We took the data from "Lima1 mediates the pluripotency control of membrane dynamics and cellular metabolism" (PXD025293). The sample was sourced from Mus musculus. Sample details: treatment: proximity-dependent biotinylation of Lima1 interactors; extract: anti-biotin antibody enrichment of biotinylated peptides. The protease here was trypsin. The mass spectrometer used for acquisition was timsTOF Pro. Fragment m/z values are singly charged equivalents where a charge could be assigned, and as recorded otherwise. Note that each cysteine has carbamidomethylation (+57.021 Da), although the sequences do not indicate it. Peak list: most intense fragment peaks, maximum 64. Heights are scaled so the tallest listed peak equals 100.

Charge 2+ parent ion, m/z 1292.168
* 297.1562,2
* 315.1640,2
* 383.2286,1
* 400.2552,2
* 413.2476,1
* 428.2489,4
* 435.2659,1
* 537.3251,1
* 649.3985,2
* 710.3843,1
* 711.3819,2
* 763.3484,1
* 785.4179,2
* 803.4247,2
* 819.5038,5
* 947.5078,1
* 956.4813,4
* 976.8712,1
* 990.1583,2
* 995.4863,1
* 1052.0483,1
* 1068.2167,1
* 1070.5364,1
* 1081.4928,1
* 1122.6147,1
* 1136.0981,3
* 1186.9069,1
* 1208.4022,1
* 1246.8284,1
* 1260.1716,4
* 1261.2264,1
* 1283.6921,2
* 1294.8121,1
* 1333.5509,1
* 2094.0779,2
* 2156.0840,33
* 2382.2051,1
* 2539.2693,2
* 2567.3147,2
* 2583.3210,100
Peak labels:
  435.2659 y3
  649.3985 y5
  819.5038 y7
  2156.0840 y19
  315.1640 b3
  428.2489 b4
  710.3843 b7
  956.4813 b9
  297.1562 b3-H2O
  400.2552 a4
  2583.3210 precursor
What it could be:
#1 VTNIPQGM[Oxidation]VTDQFGM[Oxidation]IGLLTFIR 90%
Calculated mass: 2582.3237 Da; Share of listed intensity explained: 78%; Taxon: Mus musculus; Measured neutral mass: 2582.321 Da; Residues the ladder does not order: V1-N3, P5-G7, M8-V9, T10-I16, G17-L18, L19-T20, F21-R23